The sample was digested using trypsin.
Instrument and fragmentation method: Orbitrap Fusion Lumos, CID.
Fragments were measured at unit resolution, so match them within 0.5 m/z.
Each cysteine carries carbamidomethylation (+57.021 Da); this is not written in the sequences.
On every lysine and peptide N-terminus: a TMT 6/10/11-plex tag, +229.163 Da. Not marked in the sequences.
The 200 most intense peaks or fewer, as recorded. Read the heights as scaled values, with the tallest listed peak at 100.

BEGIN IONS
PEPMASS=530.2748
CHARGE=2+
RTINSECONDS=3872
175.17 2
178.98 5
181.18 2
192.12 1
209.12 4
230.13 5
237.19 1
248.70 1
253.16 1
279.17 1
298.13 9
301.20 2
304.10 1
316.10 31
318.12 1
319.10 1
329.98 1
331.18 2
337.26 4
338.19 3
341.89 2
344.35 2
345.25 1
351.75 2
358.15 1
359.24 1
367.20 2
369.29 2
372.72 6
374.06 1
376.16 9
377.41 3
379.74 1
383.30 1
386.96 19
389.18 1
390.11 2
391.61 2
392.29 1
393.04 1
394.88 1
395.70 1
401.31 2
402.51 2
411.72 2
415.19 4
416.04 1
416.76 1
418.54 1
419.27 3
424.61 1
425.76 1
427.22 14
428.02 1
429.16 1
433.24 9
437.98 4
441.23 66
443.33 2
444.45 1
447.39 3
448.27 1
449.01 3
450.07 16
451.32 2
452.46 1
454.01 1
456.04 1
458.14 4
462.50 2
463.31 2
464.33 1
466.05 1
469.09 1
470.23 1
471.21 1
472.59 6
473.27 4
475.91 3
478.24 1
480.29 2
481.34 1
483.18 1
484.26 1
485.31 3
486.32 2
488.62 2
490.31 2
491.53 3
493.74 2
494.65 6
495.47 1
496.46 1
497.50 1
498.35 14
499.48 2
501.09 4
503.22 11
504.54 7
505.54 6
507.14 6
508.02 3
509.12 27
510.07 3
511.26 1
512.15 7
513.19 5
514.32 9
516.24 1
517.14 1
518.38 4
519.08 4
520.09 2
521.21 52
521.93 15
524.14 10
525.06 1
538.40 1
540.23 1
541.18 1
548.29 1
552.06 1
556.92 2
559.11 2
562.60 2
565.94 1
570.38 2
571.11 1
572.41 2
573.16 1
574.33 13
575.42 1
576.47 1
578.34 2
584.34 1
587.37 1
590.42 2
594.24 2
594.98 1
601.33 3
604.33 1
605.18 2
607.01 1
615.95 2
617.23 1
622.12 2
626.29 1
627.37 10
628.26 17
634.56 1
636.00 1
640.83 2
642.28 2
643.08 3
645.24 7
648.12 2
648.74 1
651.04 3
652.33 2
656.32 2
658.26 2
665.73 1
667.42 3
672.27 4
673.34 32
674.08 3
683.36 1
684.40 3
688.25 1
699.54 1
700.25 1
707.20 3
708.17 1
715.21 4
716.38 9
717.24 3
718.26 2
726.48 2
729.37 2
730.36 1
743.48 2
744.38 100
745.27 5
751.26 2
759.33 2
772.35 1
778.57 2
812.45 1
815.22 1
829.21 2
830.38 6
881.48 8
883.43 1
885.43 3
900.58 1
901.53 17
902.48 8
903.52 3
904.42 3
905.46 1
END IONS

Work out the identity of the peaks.
y1 at 178.98, y2 at 316.10, y3 at 386.96, y6 at 658.26, b3 at 503.22, b4 at 574.33, b5 at 673.34, b6 at 744.38, b7 at 881.48, b7^2 at 441.23, y2-H2O at 298.13, b3-H2O at 485.31, b6-H2O at 726.48, a6 at 716.38, p-H2O^2 at 521.21, b4 M+1 at 575.42, b6 M+1 at 745.27

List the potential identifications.
TATAVAHC, 99%